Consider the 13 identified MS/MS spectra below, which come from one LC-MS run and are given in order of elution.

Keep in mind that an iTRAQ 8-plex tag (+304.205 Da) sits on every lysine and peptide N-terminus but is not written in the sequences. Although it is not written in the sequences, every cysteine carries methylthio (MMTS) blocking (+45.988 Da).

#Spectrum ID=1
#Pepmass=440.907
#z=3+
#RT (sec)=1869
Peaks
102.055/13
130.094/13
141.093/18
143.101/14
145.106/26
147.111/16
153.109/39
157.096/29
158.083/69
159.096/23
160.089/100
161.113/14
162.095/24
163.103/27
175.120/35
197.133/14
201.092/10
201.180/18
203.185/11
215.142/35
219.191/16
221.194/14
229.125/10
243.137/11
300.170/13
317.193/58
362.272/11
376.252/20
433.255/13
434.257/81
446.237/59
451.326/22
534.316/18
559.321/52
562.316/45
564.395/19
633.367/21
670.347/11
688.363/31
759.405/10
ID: EQAELEAAR
Match confidence: 0.99
Competing matches: none found
PTMs: only the fixed ones
Monoisotopic mass: 1319.6988 Da
Share of listed intensity explained: 39%
Bond coverage: 7 of 8
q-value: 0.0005
Peaks accounted for: 434.26: b(1), 446.24: y(4), 317.19: y(3), 559.32: y(5), 562.32: b(2), 175.12: y(1), 688.36: y(6), 534.32: a(2), 102.06: Imm-E, 300.17: y(3)-NH3, 670.35: y(6)-H2O, 759.41: y(7)

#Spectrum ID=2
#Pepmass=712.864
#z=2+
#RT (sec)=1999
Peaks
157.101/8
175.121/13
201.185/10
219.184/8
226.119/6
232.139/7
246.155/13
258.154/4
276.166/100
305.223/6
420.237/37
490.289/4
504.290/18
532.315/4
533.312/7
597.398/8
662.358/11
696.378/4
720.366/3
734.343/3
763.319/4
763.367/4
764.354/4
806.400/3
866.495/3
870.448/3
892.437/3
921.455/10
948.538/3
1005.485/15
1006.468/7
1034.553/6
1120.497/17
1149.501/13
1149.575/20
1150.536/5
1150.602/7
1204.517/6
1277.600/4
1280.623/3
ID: DLEGSDIDTR
Match confidence: 0.99
Competing matches: none found
PTMs: only the fixed ones
Monoisotopic mass: 1423.7098 Da
Share of listed intensity explained: 53%
Bond coverage: 6 of 9
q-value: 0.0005
Peaks accounted for: 276.17: y(2), 420.24: b(1), 1149.58: b(8), 1005.49: y(9), 175.12: y(1), 662.36: b(3), 921.46: b(6), 1034.55: b(7), 258.15: y(2)-H2O, 763.37: y(7)

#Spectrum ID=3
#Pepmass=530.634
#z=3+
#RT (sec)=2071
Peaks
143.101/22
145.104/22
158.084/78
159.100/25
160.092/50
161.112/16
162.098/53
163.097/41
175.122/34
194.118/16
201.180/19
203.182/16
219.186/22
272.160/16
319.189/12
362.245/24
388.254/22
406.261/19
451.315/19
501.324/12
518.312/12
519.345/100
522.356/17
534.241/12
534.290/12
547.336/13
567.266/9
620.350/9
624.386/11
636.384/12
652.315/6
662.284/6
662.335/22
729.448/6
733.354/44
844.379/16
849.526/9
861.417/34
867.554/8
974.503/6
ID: TLPIQAQSQGSR
Match confidence: 0.99
Competing matches: none found
PTMs: only the fixed ones
Monoisotopic mass: 1588.8840 Da
Share of listed intensity explained: 32%
Bond coverage: 7 of 11
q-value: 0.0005
Peaks accounted for: 519.35: b(2), 160.09: y(3)++, 733.35: y(7), 861.42: y(8), 175.12: y(1), 406.26: b(1), 974.50: y(9)

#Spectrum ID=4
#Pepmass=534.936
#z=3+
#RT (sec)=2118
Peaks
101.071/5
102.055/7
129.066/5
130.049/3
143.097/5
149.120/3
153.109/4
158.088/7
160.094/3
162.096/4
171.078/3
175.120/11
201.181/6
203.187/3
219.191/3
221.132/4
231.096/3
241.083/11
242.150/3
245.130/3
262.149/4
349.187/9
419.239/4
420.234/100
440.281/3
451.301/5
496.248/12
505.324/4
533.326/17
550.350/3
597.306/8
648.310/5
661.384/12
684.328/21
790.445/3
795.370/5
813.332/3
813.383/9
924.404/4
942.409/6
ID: DIQEESTFSSR
Match confidence: 0.99
Competing matches: none found
PTMs: only the fixed ones
Monoisotopic mass: 1601.7840 Da
Share of listed intensity explained: 71%
Bond coverage: 10 of 10
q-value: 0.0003
Peaks accounted for: 420.23: b(1), 684.33: y(6), 533.33: b(2), 661.38: b(3), 496.25: y(4), 175.12: y(1), 813.38: y(7), 349.19: y(3), 597.31: y(5), 102.06: Imm-E, 942.41: y(8), 101.07: Imm-Q, 795.37: y(7)-H2O, 505.32: a(2), 262.15: y(2), 924.40: y(8)-H2O, 242.15: int. IQ

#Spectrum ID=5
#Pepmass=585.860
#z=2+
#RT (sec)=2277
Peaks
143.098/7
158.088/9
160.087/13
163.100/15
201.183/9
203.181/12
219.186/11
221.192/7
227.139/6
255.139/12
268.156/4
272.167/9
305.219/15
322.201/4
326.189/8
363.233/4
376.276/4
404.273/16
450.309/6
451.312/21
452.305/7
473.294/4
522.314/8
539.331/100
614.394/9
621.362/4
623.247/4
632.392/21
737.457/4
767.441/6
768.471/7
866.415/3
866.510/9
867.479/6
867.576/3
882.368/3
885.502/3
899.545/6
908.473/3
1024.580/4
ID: VIDPVAPR
Match confidence: 0.85
Competing matches: another sequence or form (prob. 0.15)
PTMs: only the fixed ones
Monoisotopic mass: 1169.7075 Da
Share of listed intensity explained: 39%
Bond coverage: 3 of 7
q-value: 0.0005
Peaks accounted for: 539.33: y(5), 632.39: b(3), 404.27: b(1), 272.17: y(2), 767.44: y(7), 899.55: b(6)

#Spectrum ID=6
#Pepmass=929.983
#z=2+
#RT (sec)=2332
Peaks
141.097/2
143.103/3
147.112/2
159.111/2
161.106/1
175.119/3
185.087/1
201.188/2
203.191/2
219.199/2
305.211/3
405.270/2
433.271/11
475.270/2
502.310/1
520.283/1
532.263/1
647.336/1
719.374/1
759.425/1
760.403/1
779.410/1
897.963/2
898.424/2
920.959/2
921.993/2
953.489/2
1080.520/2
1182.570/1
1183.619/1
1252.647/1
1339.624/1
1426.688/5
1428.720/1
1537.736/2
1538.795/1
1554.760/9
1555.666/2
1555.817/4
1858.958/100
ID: QSSATSSFGGLGGGSVR
Match confidence: 0.90
Competing matches: none found
PTMs: only the fixed ones
Monoisotopic mass: 1857.9488 Da
Share of listed intensity explained: 72%
Bond coverage: 7 of 16
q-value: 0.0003
Peaks accounted for: 1858.96: precursor, 433.27: b(1), 1426.69: y(16), 175.12: y(1), 305.21: cleaved tag, 920.96: precursor-H2O++, 405.27: a(1), 475.27: y(5), 953.49: b(7), 759.43: y(9), 1252.65: y(14), 532.26: y(12)-NH3++, 779.41: b(5)

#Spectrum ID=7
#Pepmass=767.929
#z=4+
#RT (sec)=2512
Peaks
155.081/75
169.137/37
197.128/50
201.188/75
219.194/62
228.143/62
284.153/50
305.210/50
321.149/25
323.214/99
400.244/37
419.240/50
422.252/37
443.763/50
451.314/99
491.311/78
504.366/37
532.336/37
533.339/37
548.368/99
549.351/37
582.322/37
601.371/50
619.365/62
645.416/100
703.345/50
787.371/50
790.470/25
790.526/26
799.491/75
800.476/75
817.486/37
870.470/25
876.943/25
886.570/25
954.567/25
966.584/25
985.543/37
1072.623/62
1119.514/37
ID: NLSPTPASPNQGPPPQVPVSPGPPK
Match confidence: 0.90
Competing matches: none found
PTMs: only the fixed ones
Monoisotopic mass: 3067.6916 Da
Share of listed intensity explained: 37%
Bond coverage: 8 of 24
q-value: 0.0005
Peaks accounted for: 645.42: y(3), 548.37: y(2), 323.21: y(3)++, 451.31: y(1), 799.49: y(5), 619.37: b(3), 443.76: y(6)++, 305.21: cleaved tag, 400.24: y(5)++, 532.34: b(2), 985.54: b(7)

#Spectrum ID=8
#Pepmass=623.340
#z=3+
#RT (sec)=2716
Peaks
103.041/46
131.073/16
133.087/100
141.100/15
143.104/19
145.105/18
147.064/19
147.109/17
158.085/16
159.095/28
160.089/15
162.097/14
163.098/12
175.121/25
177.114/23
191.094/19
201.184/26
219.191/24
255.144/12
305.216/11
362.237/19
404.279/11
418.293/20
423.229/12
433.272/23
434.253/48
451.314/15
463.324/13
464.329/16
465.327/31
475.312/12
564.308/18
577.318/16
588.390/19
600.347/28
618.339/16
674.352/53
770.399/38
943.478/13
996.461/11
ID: EPSPPIDEVINTPR
Match confidence: 0.90
Competing matches: none found
PTMs: only the fixed ones
Monoisotopic mass: 1866.9994 Da
Share of listed intensity explained: 17%
Bond coverage: 6 of 13
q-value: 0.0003
Peaks accounted for: 434.25: b(1), 600.35: y(5), 175.12: y(1), 577.32: y(10)++, 618.34: b(3), 943.48: y(8), 255.14: y(2)-NH3

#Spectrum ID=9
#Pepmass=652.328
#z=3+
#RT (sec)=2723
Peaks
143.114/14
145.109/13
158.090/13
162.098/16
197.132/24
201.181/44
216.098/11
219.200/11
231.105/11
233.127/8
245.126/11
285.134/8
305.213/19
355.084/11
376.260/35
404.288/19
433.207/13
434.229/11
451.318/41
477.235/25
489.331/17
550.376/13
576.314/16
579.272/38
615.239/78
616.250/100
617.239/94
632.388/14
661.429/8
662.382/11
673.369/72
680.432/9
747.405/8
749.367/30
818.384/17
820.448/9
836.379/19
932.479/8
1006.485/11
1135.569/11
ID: VDDDSLGEFPVTNSR
Match confidence: 0.99
Competing matches: none found
PTMs: only the fixed ones
Monoisotopic mass: 1953.9587 Da
Share of listed intensity explained: 29%
Bond coverage: 8 of 14
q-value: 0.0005
Peaks accounted for: 673.37: y(6), 749.37: b(4), 477.24: y(4), 404.29: b(1), 305.21: cleaved tag, 836.38: b(5), 818.38: b(5)-H2O, 576.31: y(5), 158.09: y(1)-NH3, 1006.49: b(7), 1135.57: b(8), 245.13: y(2)-NH3, 820.45: y(7)

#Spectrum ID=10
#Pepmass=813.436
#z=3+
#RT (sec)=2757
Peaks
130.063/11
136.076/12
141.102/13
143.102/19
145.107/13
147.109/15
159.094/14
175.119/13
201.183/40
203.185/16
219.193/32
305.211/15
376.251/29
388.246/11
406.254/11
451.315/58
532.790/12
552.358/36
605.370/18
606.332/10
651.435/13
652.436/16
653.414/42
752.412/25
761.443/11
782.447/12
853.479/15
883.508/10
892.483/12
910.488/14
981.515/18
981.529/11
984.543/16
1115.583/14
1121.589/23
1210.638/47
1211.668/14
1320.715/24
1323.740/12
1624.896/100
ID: ATQFTGATGAIMTTETTK
Match confidence: 0.99
Competing matches: none found
PTMs: only the fixed ones
Monoisotopic mass: 2437.2984 Da
Share of listed intensity explained: 51%
Bond coverage: 14 of 17
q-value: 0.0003
Peaks accounted for: 451.32: y(1), 1210.64: b(10), 653.41: y(3), 552.36: y(2), 376.25: b(1), 752.41: b(4), 1121.59: b(9)-H2O, 981.52: y(16)++, 984.54: y(6), 853.48: b(5), 305.21: cleaved tag, 1211.67: y(8)-NH3, 910.49: b(6), 1115.58: y(7), 782.45: y(4), 1323.74: b(11), 892.48: b(6)-H2O, 981.53: b(7), 883.51: y(5), 606.33: y(8)-NH3++

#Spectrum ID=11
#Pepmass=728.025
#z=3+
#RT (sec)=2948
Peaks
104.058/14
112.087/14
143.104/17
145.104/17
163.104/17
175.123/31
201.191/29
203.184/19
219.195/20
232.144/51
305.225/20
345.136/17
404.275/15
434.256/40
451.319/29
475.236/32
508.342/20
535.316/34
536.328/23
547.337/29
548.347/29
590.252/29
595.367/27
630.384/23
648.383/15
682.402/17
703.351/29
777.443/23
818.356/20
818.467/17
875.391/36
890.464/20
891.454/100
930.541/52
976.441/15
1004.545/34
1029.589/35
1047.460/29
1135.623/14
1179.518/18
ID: EITENLMATGDLDQDGR
Match confidence: 0.99
Competing matches: none found
PTMs: only the fixed ones
Monoisotopic mass: 2181.0526 Da
Share of listed intensity explained: 36%
Bond coverage: 12 of 16
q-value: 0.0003
Peaks accounted for: 232.14: y(2), 434.26: b(1), 875.39: y(8), 1004.55: b(6), 703.35: y(6), 547.34: b(2), 1047.46: y(10), 590.25: y(5), 777.44: b(4), 630.38: b(3)-H2O, 818.36: y(7), 976.44: y(9), 648.38: b(3), 112.09: Imm-R-NH3

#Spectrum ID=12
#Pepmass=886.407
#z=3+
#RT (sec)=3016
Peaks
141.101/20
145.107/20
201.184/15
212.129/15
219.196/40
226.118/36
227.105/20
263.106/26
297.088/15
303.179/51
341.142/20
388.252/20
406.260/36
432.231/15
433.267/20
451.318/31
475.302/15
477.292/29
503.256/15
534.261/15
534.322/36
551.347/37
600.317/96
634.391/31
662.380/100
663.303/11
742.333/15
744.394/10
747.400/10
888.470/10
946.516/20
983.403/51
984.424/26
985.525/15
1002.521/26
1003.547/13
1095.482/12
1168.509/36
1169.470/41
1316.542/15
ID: TAGQPEGGPGADFGQSCFPAEAGR
Match confidence: 0.90
Competing matches: none found
PTMs: only the fixed ones
Monoisotopic mass: 2656.1953 Da
Share of listed intensity explained: 52%
Bond coverage: 11 of 23
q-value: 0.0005
Peaks accounted for: 662.38: b(4), 600.32: y(6), 303.18: y(3), 983.40: y(9), 1168.51: y(11), 534.32: b(3), 226.12: int. QP, 406.26: b(1), 477.29: b(2), 263.11: int. DF, 1002.52: b(8), 227.11: int. PE, 503.26: y(5), 888.47: b(6)

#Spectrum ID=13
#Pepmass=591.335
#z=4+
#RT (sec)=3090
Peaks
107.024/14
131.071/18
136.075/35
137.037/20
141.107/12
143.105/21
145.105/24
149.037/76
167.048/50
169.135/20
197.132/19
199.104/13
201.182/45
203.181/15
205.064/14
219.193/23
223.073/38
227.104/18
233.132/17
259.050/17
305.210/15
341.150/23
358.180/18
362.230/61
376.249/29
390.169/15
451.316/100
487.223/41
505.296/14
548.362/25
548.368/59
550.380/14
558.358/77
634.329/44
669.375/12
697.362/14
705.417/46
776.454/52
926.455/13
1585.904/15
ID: GPVFAPPYEPLPENVK
Match confidence: 0.90
Competing matches: none found
PTMs: only the fixed ones
Monoisotopic mass: 2361.3194 Da
Share of listed intensity explained: 27%
Bond coverage: 5 of 15
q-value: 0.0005
Peaks accounted for: 451.32: y(1), 362.23: b(1), 776.45: b(5), 705.42: b(4), 136.08: Imm-Y, 305.21: cleaved tag, 550.38: y(2)

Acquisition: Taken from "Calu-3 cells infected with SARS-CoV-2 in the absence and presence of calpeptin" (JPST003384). Biological source: Homo sapiens. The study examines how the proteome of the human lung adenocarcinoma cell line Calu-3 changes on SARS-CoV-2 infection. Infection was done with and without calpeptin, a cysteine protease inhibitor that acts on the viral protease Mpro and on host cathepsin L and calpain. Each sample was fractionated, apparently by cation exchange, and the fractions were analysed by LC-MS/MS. Experimental condition: strain: Calu-3; material: cells. Proteins were proteolysed with trypsin. Source instrument: TripleTOF 5600.